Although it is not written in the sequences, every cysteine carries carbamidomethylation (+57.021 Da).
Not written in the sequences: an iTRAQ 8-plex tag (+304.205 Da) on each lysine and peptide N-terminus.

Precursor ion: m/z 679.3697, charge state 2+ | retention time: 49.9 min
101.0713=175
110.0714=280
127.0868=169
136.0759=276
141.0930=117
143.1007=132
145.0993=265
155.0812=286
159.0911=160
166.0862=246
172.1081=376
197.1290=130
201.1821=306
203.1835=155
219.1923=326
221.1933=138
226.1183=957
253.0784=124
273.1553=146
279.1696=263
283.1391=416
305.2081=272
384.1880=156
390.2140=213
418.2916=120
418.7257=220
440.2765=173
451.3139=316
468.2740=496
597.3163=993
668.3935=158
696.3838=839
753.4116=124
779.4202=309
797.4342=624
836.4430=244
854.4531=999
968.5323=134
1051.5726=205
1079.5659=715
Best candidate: YEVTGPQIF, 0.99
Modified residues: only the fixed ones | Explained intensity: 68% | Backbone bonds with an ion: 7 of 8 | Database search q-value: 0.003 | Protein: Uncharacterized protein (C7M84_002790, A0A423TPV4) | Position in protein: 238-246 | Taxon: Penaeus vannamei | Observed mass: 1356.725 Da | Order not shown by the fragments: P6-Q7
Fragment annotation:
mz,ion
101.0713,imm Q
127.0868,int. GP-CO
136.0759,imm Y
155.0812,int. GP
166.0862,y1
226.1183,int. PQ
279.1696,y2
283.1391,int. GPQ
384.1880,int. TGPQ
440.2765,a1
468.2740,b1
597.3163,b2
668.3935,a3
696.3838,b3
779.4202,b4-H2O
797.4342,b4
836.4430,b5-H2O
854.4531,b5
1051.5726,a7
1079.5659,b7

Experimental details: Origin (species): Penaeus vannamei. Sample conditions: material: hepatopancreas; treatment: white spot syndrome virus infection; time: 12 h post infection. Digestion enzyme: trypsin. Acquisition was done on Q Exactive HF.